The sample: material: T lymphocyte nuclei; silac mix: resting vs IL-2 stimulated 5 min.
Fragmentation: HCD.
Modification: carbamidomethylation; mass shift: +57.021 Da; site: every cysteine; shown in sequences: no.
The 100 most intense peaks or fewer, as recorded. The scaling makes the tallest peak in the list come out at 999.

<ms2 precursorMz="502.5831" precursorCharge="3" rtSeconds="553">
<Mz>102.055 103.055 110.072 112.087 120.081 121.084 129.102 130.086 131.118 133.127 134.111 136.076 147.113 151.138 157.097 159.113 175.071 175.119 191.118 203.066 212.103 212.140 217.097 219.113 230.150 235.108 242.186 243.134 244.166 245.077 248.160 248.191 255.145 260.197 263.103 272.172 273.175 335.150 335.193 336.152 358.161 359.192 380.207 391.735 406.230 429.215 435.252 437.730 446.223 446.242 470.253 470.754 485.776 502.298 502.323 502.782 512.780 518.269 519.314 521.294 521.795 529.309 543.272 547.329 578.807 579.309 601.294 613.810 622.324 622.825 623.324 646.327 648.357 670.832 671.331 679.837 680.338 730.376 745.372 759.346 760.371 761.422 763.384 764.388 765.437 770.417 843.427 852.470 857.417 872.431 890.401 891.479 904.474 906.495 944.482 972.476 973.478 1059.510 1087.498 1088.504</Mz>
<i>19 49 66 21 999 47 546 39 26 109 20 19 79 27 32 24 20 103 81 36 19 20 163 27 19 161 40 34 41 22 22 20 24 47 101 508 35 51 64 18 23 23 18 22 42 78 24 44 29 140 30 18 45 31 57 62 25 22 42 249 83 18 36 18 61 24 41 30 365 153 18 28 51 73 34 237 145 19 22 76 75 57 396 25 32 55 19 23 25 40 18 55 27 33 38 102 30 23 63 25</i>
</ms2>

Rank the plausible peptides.
FDSDATSPRKEPR [0.99]

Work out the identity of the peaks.
y1 at 175.119; y2 at 272.172; y4 at 529.309; y6++ at 391.735; y7++ at 435.252; y8++ at 485.776; y9++ at 521.294; y10++ at 578.807; y11++ at 622.324; y12++ at 679.837; b2 at 263.103; y2-NH3 at 255.145; y6-NH3 at 765.437; y7-NH3 at 852.470; y9-NH3++ at 512.780; y11-NH3++ at 613.810; y12-H2O++ at 670.832; a2 at 235.108; internal DS-CO at 175.071; internal DS at 203.066; E immonium at 102.055; R-NH3 immonium at 112.087; F immonium at 120.081; F immonium M+1 at 121.084; y2 M+1 at 273.175; y9++ M+1 at 521.795; y10++ M+1 at 579.309; y11++ M+1 at 622.825; y11++ M+2 at 623.324; y12-H2O++ M+1 at 671.331; y12++ M+1 at 680.338

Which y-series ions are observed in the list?
y1, y2, y4, y6, y7, y8, y9, y10, y11 and y12.

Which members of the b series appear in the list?
b2.

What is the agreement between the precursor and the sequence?
The m/z should be 502.5829 in theory, so the error is +0.3 ppm.

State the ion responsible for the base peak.
m/z 120.081, ion F immonium, the immonium ion of phenylalanine.